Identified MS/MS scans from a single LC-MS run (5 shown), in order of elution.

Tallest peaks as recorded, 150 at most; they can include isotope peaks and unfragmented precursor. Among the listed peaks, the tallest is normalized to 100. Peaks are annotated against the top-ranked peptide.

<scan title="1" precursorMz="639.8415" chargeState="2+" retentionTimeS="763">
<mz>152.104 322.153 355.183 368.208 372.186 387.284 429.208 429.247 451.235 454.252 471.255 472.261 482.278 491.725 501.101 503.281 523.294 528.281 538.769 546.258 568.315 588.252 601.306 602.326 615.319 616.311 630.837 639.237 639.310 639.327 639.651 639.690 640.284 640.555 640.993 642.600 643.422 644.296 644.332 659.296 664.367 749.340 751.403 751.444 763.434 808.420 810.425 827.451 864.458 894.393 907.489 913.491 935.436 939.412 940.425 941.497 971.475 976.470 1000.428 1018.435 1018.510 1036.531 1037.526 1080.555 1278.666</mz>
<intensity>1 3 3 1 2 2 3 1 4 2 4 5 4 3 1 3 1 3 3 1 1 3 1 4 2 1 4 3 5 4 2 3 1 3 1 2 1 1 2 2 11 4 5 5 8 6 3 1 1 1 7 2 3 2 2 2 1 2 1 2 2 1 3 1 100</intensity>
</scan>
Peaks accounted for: b4 = 372.186 | y9²⁺ = 454.252 | b5 = 471.255 | b6 = 528.281 | y12-H2O²⁺ = 602.326 | b7 = 615.319 | prec-H2O²⁺ = 630.837 | y6 = 664.367 | y7 = 751.403 | y8 = 808.420 | y9 = 907.489 | y10-H2O = 1018.510 | y10 = 1036.531 | prec = 1278.666
Rank 1: GGKEVGSPVTGYK
Conf.: high
Also possible: n/a

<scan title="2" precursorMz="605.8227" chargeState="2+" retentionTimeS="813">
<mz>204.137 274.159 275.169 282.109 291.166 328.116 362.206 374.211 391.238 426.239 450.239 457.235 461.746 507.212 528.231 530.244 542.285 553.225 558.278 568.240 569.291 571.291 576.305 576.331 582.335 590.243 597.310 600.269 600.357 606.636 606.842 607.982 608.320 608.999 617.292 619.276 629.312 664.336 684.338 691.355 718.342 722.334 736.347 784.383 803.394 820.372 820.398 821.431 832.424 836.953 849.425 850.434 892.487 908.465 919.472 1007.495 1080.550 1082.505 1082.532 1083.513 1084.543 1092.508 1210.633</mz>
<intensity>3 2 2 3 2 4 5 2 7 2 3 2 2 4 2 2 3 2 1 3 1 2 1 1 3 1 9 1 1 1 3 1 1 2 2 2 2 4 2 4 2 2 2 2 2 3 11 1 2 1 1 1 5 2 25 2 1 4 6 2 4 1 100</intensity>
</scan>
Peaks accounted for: y2 = 204.137 | b2-H2O = 274.159 | y3 = 291.166 | y4 = 362.206 | b3-NH3 = 374.211 | b3 = 391.238 | y6 = 576.331 | prec-NH3²⁺ = 597.310 | b5-H2O = 617.292 | y7 = 691.355 | b6-H2O = 718.342 | b6 = 736.347 | y8-NH3 = 803.394 | y8 = 820.398 | a7 = 821.431 | b7-NH3 = 832.424 | b7 = 849.425 | b7 isotope = 850.434 | y9 = 919.472 | b9 = 1007.495 | y10 = 1082.532 | prec = 1210.633
Rank 1: KYVEDTLASGK
Conf.: very high
Also possible: n/a

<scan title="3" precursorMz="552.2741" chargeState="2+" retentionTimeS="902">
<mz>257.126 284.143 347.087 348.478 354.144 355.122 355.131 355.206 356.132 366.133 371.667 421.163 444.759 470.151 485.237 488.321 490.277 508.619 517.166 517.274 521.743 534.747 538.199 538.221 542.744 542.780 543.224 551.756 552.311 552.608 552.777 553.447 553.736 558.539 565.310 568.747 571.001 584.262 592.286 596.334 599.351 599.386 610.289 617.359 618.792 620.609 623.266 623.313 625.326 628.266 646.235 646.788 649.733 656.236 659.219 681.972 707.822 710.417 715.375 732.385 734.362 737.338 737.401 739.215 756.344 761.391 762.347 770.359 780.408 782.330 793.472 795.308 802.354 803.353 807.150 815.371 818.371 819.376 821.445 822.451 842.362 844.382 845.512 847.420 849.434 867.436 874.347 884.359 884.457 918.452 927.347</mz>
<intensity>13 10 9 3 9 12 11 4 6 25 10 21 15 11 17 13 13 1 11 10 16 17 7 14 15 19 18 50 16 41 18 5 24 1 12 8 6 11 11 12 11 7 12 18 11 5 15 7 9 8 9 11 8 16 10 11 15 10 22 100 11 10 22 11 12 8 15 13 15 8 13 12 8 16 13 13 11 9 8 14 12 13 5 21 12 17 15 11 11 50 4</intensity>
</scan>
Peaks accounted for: b3 = 257.126 | b4-H2O = 354.144 | b4-NH3 = 355.122 | b5-NH3 = 470.151 | y4 = 488.321 | y5-H2O = 599.351 | y5 = 617.359 | y6-NH3 = 715.375 | y6 = 732.385 | y7 = 847.420 | y8 = 918.452
Rank 1: ANADDETLVR
Conf.: very high
Also possible: n/a

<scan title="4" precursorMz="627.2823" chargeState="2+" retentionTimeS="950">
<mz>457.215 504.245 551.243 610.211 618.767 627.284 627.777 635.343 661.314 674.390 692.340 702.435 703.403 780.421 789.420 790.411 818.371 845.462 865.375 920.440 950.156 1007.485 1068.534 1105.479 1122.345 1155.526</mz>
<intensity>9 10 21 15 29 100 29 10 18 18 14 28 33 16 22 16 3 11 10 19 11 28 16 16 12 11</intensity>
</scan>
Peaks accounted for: y8²⁺ = 504.245 | prec-NH3²⁺ = 618.767 | prec²⁺ = 627.284 | y5 = 674.390 | y6 = 789.420 | y7 = 920.440 | y8 = 1007.485 | y9-NH3 = 1105.479
Rank 1: MDSMDLEREK
Conf.: high
Also possible: n/a

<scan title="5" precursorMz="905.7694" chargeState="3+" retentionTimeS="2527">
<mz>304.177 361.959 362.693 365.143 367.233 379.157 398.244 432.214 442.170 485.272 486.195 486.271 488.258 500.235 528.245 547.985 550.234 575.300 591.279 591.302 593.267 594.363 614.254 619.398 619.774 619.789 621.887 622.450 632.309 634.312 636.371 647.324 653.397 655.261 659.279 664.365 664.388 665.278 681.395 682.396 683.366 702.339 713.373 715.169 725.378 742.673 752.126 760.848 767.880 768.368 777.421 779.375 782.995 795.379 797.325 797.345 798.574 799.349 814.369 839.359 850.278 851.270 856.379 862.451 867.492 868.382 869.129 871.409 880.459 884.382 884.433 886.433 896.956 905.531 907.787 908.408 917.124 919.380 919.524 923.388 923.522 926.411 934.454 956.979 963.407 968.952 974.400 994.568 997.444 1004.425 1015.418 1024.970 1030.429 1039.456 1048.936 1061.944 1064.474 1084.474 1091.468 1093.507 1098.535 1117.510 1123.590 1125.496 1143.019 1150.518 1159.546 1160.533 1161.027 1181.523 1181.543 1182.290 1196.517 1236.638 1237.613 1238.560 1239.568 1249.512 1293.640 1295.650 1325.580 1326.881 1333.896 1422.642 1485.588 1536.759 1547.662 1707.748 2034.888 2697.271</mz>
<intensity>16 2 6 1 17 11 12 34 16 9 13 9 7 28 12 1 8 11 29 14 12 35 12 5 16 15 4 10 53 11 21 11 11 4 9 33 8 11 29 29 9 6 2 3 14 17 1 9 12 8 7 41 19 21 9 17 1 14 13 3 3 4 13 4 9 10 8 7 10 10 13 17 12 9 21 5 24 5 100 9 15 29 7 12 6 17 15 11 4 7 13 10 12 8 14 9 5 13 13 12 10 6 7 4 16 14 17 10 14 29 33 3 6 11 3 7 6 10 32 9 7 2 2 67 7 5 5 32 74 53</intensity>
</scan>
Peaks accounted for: b4 = 398.244 | y6 = 488.258 | int PSAM(ox)F = 550.234 | y7 = 575.300 | y13²⁺ = 591.279 | b6 = 594.363 | y14²⁺ = 619.789 | y8 = 632.309 | a7 = 653.397 | b7-NH3 = 664.365 | b7 = 681.395 | y9 = 779.375 | y19²⁺ = 797.345 | prec-CH4SO³⁺ = 884.433 | y10-H2O = 908.408 | y10 = 926.411 | y11 = 997.444 | y12 = 1084.474 | y27-H2O²⁺ = 1150.518 | y27²⁺ = 1159.546 | y13 = 1181.543 | b14 = 1236.638 | y14 = 1238.560 | y14 isotope = 1239.568 | b15 = 1293.640 | y15 = 1325.580 | y16 = 1422.642 | y24 = 2034.888
Rank 1: LLGNPVSPSGAEGGGPSGPSAM(ox)FGSGAGAGR
Conf.: very high
Also possible: n/a

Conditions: This sample is of Chlamydomonas reinhardtii origin. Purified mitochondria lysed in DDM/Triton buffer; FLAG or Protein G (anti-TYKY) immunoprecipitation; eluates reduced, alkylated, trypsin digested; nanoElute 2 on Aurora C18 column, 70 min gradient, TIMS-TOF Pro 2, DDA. The protein sample was treated with trypsin for digestion. Which instrument? Q Exactive.